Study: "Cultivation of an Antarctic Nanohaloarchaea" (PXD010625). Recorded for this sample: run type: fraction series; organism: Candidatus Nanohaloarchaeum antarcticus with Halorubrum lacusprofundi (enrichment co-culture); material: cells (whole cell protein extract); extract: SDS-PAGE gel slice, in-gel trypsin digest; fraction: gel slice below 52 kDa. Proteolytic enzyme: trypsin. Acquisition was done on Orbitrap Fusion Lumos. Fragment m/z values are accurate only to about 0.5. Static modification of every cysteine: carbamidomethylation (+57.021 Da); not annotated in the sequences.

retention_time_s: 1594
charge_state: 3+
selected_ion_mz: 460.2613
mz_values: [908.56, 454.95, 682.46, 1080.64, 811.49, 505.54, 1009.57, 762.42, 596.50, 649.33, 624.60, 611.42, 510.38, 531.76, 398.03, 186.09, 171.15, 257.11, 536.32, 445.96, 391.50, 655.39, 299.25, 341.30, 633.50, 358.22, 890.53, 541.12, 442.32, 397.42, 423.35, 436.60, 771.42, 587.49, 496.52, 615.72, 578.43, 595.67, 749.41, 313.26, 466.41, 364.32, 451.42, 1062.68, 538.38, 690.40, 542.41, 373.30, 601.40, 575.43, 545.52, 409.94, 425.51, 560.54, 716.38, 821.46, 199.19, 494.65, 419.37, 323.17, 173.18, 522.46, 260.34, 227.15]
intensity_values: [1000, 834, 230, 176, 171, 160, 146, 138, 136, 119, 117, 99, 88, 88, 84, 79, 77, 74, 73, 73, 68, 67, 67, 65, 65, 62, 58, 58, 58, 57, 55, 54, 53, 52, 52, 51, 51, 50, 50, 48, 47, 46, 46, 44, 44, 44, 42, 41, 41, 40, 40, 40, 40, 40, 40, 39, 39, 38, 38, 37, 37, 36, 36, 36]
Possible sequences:
- LGQATPEATHLIK | firm
Mods: none
Elemental formula: C61H103N17O19
Calculated monoisotopic mass: 1377.7616 Da
Precursor error: +0.3 ppm
Intensity explained: 57%
Bonds covered: 11 of 12
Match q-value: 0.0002
Neutral mass: 1377.762 Da
Order not shown by the fragments: I12-K13
Peak labels:
171.15: b2
260.34: y2
299.25: b3
373.30: y3
454.95: y8^2
505.54: y9^2
510.38: y4
531.76: y10-18^2
611.42: y5
624.60: y12-18^2
633.50: y12^2
682.46: y6
811.49: y7
890.53: y8-18
908.56: y8
1009.57: y9
1080.64: y10